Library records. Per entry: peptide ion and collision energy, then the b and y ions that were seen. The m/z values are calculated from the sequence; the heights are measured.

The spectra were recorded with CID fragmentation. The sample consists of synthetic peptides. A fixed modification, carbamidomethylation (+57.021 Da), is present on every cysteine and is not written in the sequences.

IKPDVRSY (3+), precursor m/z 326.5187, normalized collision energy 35
182.081 30 y1
213.111 20 y3^2
227.637 40 b4^2
242.186 40 b2
269.113 40 y2
277.171 20 b5^2
320.158 30 y5^2
355.221 50 b6^2
368.685 260 y6^2
398.737 60 b7^2
425.214 120 y3
432.732 999 y7^2
454.266 30 b4
524.283 30 y4

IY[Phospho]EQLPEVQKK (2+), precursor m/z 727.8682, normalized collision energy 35
275.208 80 y2
357.121 470 b2
403.266 130 y3
421.261 20 y7^2
485.290 30 y8^2
486.164 320 b3
502.335 400 y4
549.811 60 y9^2
614.222 999 b4
631.377 90 y5
654.815 10 b10^2
671.326 240 y10^2
824.359 40 b6
841.514 529 y7
953.402 100 b7
969.573 210 y8
1052.470 110 b8
1098.615 400 y9
1180.529 90 b9
1308.624 50 b10
1341.645 10 y10

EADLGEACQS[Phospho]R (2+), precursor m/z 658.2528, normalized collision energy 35
201.087 20 b2
316.114 150 b3
342.117 60 y2
415.647 30 y6^2
429.198 90 b4
444.158 40 y7^2
470.176 70 y3
486.219 80 b5
500.700 210 y8^2
558.213 330 y9^2
593.732 40 y10^2
615.262 440 b6
630.207 320 y4
686.299 110 b7
701.244 999 y5
830.286 160 y6
846.330 40 b8
887.308 949 y7
974.388 30 b9
1000.392 110 y8
1115.419 60 y9

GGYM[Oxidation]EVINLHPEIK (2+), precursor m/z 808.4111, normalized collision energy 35
260.197 114 y2
278.114 34 b3
389.239 45 y3
425.149 45 b4
425.743 11 y7^2
486.292 965 y4
554.192 57 b5
623.351 386 y5
653.260 148 b6
669.858 91 y11^2
678.816 23 b12^2
735.358 34 b13^2
736.435 148 y6
751.390 68 y12^2
766.344 182 b7
779.900 57 y13^2
850.478 465 y7
880.387 34 b8
963.562 545 y8
993.471 204 b9
1062.631 182 y9
1130.530 999 b10
1191.673 136 y10
1227.583 23 b11
1356.625 91 b12
1469.709 68 b13